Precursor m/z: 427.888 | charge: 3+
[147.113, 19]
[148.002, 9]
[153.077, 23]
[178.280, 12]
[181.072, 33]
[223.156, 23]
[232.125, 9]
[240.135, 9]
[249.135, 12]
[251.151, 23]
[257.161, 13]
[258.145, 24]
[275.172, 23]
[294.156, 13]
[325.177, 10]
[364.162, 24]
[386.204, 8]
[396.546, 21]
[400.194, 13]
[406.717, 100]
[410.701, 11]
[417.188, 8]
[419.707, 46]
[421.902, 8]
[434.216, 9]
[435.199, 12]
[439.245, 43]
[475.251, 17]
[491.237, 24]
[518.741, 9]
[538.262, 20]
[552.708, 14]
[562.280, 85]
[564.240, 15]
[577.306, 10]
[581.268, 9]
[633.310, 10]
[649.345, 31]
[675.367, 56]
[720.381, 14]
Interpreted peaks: y1 (147.113), y5 (649.345), y5++ (325.177), y6 (720.381), b4 (491.237), b5 (562.280), b6 (633.310), b9++ (518.741)
Best candidate: NRGYAASC[Carbamidomethyl]RVK (confident, 98%)
Formula: C52H88N20O16S
Calculated mass: 1280.6408 Da
Share of listed intensity explained: 23%
Backbone bonds with an ion: 5 of 10
Observed mass: 1280.642 Da
Residues the ladder does not order: N1-Y4, S7-R9

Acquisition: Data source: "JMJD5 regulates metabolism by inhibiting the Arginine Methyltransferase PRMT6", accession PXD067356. The study's record names Homo sapiens and Mus musculus. Recorded for this sample: genotype: JMJD5 catalytically dead mutant. The enzyme used for digestion was trypsin. Recorded with HCD fragmentation (instrument: Orbitrap Fusion Lumos).